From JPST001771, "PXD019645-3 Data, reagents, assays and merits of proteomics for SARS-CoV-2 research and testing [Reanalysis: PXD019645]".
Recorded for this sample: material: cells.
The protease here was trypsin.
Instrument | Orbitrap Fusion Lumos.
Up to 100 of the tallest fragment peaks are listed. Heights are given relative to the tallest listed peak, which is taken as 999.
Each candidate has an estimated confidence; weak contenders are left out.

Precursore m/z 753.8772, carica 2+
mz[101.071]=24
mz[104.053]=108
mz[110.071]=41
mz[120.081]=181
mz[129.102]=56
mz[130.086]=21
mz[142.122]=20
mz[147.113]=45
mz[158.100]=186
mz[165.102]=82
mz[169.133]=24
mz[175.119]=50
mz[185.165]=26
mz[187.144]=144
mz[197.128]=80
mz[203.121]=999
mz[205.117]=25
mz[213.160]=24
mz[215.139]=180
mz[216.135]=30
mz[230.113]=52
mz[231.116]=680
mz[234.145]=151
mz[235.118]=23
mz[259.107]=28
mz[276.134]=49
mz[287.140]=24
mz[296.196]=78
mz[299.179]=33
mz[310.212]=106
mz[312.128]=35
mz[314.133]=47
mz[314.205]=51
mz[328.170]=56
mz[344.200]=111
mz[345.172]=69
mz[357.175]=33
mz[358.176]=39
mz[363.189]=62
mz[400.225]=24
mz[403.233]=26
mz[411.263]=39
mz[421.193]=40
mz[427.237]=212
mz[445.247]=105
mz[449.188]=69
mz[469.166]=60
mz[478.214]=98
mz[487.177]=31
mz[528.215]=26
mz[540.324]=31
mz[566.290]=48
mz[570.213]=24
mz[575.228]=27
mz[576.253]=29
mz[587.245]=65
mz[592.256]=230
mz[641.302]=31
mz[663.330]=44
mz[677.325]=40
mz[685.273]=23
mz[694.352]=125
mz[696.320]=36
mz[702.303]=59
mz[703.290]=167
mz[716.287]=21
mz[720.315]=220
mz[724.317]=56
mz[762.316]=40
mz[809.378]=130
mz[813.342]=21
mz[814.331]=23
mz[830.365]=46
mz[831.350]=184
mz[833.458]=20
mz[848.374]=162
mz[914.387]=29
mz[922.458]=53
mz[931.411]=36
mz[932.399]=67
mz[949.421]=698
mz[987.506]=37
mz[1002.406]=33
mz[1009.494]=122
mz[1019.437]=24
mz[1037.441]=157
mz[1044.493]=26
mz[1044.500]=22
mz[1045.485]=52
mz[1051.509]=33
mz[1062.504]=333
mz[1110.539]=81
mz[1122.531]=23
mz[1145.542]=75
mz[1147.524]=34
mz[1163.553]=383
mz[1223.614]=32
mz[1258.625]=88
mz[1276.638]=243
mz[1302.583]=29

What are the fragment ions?
y1	147.113
y2	234.145
y3	363.189
y4	478.214
y5	592.256
y6	720.315
y7	848.374
y8	949.421
y9	1062.504
y10	1163.553
y11	1276.638
b2	231.116
b3	344.200
b4	445.247
y1-H2O	129.102
y1-NH3	130.086
y2-H2O	216.135
y5-NH3	575.228
y6-H2O	702.303
y6-NH3	703.290
y7-H2O	830.365
y7-NH3	831.350
y8-H2O	931.411
y8-NH3	932.399
y9-H2O	1044.493
y9-NH3	1045.485
y10-H2O	1145.542
y11-H2O	1258.625
b4-H2O	427.237
b5-H2O	540.324
a2	203.121
internal-VL-CO	185.165
internal-LT-CO	187.144
internal-LT-H2O	197.128
internal-VL	213.160
internal-LT	215.139
internal-TQ	230.113
internal-VLT-H2O	296.196
internal-VLT	314.205
internal-QNDE	487.177
Imm-Q	101.071
Imm-M	104.053

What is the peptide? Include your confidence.
MVLTLTQQNDESK [secure, 99%]

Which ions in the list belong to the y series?
y1, y2, y3, y4, y5, y6, y7, y8, y9, y10 and y11.

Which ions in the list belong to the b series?
b2, b3 and b4.